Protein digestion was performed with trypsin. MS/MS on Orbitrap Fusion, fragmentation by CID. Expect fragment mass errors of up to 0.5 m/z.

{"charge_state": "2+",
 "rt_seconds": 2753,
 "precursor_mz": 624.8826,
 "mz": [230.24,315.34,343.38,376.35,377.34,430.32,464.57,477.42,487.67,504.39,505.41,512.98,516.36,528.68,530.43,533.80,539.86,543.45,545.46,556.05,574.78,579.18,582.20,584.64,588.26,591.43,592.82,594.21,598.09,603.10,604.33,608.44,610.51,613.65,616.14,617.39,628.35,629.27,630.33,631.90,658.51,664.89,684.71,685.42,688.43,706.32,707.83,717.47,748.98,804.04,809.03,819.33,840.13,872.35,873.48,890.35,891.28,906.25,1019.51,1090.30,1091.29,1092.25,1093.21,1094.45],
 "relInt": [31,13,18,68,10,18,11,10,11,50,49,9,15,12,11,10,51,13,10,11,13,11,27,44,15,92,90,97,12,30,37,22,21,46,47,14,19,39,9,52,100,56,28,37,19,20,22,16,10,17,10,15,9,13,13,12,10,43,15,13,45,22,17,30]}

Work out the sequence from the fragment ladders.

A precursor at m/z 624.8826 with charge 2+ means a neutral mass of 1247.751 Da.

y series, read from the C-terminus, beginning at water plus a proton (19.018):
y1 376.35: +357.33 = K(+229.16)
y2 477.42: +101.07 = T
y3 591.43: +114.01 = N
y4 706.32: +114.89 = D
y5 819.33: +113.01 = L/I
The whole peptide (MH+) lies 429.43 above the last y ion, matching possibly A + E, or L/I + S, or T + V, after taking off the terminal +229.16 (order not shown)

b ladder, starting at 1.007 for a proton, read from the N-terminus:
b1 343.38: +342.37 = L/I with the terminal +229.16
b2 430.32: +86.94 = S
b3 543.45: +113.13 = L/I
b4 658.51: +115.06 = D
From the last b ion to the whole peptide (MH+, less water): 572.24 = a stretch of undetermined residues

The matched sequence, [TMT6plex]-LSLDNTK[TMT6plex], has a theoretical mass of 1247.749 Da. The steps do not tell L from I, so the letters chosen there are not shown by the ladders.

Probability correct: 99%
Peak identities: [(658.51, "b(4)"), (591.43, "y(3)"), (376.35, "y(1)"), (616.14, "parent-H2O(2+)"), (706.32, "y(4)"), (688.43, "y(4)-H2O"), (343.38, "b(1)"), (430.32, "b(2)"), (819.33, "y(5)"), (315.34, "a(1)"), (543.45, "b(3)"), (377.34, "y(1) isotope"), (477.42, "y(2)")]